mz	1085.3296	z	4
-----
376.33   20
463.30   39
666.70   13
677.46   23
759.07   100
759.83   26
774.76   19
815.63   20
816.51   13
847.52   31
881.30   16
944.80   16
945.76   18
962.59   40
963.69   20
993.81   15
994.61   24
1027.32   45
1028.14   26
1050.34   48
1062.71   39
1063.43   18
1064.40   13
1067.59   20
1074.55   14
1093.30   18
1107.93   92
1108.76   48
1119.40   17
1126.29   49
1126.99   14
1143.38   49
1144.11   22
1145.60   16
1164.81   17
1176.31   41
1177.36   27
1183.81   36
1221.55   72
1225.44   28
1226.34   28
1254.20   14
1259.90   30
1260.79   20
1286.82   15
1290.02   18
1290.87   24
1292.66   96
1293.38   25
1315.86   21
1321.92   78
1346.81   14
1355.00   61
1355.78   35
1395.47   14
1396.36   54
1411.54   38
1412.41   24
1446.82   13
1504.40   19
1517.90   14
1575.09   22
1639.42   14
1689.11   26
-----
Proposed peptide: (tmt)-VAEVLFDAADAN(deam)AIEEVNLAYENVK(tmt)EVDGLDVSK(tmt) (45%); else (tmt)-VAEVLFDAADANAIEEVNLAYENVK(tmt)EVDGLDVSK(tmt) isolated at M+1 (30%); else (tmt)-VAEVLFDAADANAIEEVN(deam)LAYENVK(tmt)EVDGLDVSK(tmt) (15%)
Neutral mass: 4337.289 Da
Peak annotations, taking the likeliest candidate: y1 = 376.33, y2 = 463.30, y4 = 677.46, y6 = 847.52, y7 = 962.59, y10^2+ = 774.76, y12^2+ = 881.30, y13^2+ = 945.76, y15^2+ = 1062.71, y16^2+ = 1119.40, y17^2+ = 1176.31, y20^2+ = 1355.00, y21^2+ = 1411.54, y23^2+ = 1504.40, b8 = 1074.55, b9 = 1145.60, b13 = 1517.90, b17^2+ = 994.61, b19^2+ = 1107.93, b20^2+ = 1143.38, b23^2+ = 1346.81, b24^2+ = 1396.36, b25^2+ = 1575.09, b26^2+ = 1639.42, b27^2+ = 1689.11, y14^2+ or y24^3+ = 1027.32, b21^2+ or y18^2+ = 1225.44, b22^2+ or y19^2+ = 1290.02, b12 or y22^2+ = 1446.82, y7 M+1 = 963.69

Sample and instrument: This sample is of Homo sapiens origin. Digestion: trypsin. Precursors were fragmented using CID; instrument: Orbitrap Fusion Lumos. Fragment masses are of low resolution, good to about 0.5 m/z.